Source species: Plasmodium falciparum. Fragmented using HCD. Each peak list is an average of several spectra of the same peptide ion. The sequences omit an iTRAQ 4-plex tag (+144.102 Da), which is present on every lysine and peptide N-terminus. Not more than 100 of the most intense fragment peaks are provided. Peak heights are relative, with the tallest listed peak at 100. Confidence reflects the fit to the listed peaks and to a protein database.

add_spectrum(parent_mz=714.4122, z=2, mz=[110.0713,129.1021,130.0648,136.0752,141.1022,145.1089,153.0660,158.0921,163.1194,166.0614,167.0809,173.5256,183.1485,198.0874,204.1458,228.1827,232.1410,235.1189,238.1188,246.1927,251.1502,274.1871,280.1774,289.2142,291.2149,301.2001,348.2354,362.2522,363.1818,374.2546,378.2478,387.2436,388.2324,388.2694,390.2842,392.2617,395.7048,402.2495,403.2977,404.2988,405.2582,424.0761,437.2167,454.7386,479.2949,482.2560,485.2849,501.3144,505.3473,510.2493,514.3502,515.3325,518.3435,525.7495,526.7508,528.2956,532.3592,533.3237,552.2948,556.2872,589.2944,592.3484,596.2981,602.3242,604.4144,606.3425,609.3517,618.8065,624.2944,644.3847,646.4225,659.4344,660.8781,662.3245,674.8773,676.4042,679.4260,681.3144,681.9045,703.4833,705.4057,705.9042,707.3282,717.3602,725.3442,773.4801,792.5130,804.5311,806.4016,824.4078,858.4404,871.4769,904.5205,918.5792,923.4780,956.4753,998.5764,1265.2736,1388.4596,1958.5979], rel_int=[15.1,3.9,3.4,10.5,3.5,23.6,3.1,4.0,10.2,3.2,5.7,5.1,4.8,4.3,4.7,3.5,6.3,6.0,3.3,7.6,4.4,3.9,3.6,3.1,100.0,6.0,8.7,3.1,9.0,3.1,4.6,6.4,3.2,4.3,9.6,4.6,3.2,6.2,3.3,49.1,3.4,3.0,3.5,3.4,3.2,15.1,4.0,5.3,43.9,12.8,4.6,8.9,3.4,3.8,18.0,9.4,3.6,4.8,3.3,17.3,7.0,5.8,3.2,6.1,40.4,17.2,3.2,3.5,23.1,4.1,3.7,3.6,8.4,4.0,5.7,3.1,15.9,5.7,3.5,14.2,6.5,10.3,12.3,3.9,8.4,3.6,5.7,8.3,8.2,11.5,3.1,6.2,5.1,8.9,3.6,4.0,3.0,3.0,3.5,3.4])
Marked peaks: 145.11: tag ion | 204.15: a1 | 232.14: b1 | 274.19: y1-NH3 | 291.21: y1 | 363.18: b2 | 404.30: y2 | 482.26: a3 | 505.35: y3 | 510.25: b3 | 533.32: y8^2 | 596.30: a4 | 604.41: y4 | 624.29: b4 | 703.48: y5 | 705.41: prec-H2O^2 | 705.90: prec-NH3^2 | 707.33: b5-H2O | 725.34: b5 | 804.53: y6 | 806.40: b6-H2O | 824.41: b6 | 918.58: y7 | 923.48: b7
Proposed peptide: SMFNTVVTIK (99%)
Modifications: only the fixed ones
Backbone bonds with an ion: 9 of 9